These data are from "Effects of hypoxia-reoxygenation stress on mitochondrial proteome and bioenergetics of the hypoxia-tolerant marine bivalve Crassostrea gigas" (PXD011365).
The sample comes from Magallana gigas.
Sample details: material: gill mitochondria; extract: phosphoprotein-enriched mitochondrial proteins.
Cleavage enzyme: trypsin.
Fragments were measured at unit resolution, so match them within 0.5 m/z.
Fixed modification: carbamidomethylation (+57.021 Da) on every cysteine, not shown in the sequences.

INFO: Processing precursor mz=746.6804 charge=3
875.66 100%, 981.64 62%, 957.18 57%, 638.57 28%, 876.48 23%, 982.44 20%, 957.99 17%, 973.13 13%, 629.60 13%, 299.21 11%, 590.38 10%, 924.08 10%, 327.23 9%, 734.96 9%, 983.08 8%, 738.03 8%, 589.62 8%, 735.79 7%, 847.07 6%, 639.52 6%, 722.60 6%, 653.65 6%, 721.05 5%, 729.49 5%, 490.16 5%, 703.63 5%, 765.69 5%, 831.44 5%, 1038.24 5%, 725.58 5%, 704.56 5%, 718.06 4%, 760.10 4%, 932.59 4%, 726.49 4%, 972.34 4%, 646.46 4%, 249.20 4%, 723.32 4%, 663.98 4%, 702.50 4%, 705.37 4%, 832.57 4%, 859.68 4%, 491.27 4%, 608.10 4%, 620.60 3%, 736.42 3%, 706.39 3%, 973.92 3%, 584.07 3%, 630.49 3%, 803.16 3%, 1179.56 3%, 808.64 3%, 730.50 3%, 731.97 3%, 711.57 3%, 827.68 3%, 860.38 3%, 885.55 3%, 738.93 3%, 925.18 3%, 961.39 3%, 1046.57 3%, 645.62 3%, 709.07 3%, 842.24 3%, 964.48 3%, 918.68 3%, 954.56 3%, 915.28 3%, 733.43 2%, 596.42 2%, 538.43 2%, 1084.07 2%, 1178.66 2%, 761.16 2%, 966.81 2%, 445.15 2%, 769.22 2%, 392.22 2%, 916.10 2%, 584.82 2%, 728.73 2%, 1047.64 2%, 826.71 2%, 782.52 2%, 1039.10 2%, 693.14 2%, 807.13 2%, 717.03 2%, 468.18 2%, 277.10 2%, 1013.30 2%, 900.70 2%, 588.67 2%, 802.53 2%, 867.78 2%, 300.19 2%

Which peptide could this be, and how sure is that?
YIDECKGDPNNTELDLVDK
Estimated confidence: secure
Other possibilities: none found

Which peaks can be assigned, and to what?
a2 at 249.20; b2 at 277.10; b3 at 392.22; y11++ at 629.60; y6 at 702.50; y7 at 831.44; y16++ at 924.08; y8 at 932.59; y17++ at 981.64

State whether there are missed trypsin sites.
1 missed, following K6.